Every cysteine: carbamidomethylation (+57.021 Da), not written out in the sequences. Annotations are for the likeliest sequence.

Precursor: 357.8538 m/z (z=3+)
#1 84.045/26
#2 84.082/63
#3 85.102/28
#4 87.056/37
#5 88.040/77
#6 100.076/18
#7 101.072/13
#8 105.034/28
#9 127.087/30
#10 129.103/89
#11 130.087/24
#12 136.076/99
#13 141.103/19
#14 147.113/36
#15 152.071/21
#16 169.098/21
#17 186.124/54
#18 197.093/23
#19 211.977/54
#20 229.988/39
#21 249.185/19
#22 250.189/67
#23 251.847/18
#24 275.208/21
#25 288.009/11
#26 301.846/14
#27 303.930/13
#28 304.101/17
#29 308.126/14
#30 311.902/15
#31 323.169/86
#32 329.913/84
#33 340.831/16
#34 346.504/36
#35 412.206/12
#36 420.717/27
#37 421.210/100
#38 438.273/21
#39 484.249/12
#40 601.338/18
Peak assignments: 84.045 immonium E-H2O | 84.082 immonium K-NH3 | 87.056 a1+ | 101.072 immonium Q | 129.103 y1-H2O+ | 130.087 y1-NH3+ | 136.076 immonium Y | 147.113 y1+ | 186.124 a2+ | 197.093 b2-NH3+ | 275.208 y2+ | 420.717 y6-H2O++ | 421.210 y6-NH3++ | 438.273 y3+ | 601.338 y4+
Putative peptide: NVQEYYKK [0.99]
PTMs: none; Molecular formula: C49H74N12O15; Theoretical neutral mass: 1070.5397 Da; Mass error: -0.1 ppm; Bonds covered: 4 of 7; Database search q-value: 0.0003; Residues the ladder does not order: N1-E4

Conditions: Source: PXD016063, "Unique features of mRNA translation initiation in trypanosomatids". The study covers Leishmania tarentolae and Trypanosoma cruzi strain CL Brener. Proteins precipitated with ammonium acetate in methanol, trypsin digested, analysed by nanoLC-MS/MS on a Q Exactive Plus with EASY-nLC 1000. Proteins were proteolysed with trypsin.